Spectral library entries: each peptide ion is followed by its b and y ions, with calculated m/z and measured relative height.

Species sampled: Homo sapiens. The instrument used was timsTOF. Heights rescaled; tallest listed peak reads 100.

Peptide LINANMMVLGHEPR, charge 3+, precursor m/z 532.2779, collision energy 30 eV
BEGIN PEAKS
227.175 <19%> [b2+]
272.172 <21%> [y2+]
298.151 <40%> [y5++]
341.218 <30%> [b3+]
354.693 <37%> [y6++]
401.214 <11%> [y3+]
404.227 <28%> [y7++]
469.747 <43%> [y8++]
526.298 <21%> [b5+]
535.268 <27%> [y9++]
538.273 <19%> [y4+]
595.295 <100%> [y5+]
627.808 <22%> [y11++]
684.829 <17%> [y12++]
708.379 <43%> [y6+]
807.447 <21%> [y7+]
938.488 <23%> [y8+]
1069.528 <17%> [y9+]
1183.571 <14%> [y10+]
END PEAKS

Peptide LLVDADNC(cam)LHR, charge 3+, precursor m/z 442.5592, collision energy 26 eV
BEGIN PEAKS
312.178 <37%> [y2+]
425.262 <20%> [y3+]
441.271 <16%> [b4+]
443.203 <30%> [y7++]
500.717 <37%> [y8++]
512.308 <10%> [b5+]
550.251 <100%> [y9++]
585.293 <19%> [y4+]
627.335 <33%> [b6+]
699.336 <24%> [y5+]
814.362 <16%> [y6+]
885.400 <20%> [y7+]
1000.427 <20%> [y8+]
1099.495 <13%> [y9+]
END PEAKS

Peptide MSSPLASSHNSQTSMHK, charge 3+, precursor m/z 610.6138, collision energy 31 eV
BEGIN PEAKS
284.172 <43%> [y2+]
415.212 <19%> [y3+]
466.716 <84%> [y8++]
502.244 <41%> [y4+]
578.762 <87%> [y10++]
622.278 <78%> [y11++]
657.796 <79%> [y12++]
714.338 <43%> [y13++]
762.865 <100%> [y14++]
806.381 <91%> [y15++]
818.383 <59%> [y7+]
849.897 <74%> [y16++]
932.425 <52%> [y8+]
1069.484 <21%> [y9+]
1243.548 <43%> [y11+]
1328.590 <35%> [b13+]
END PEAKS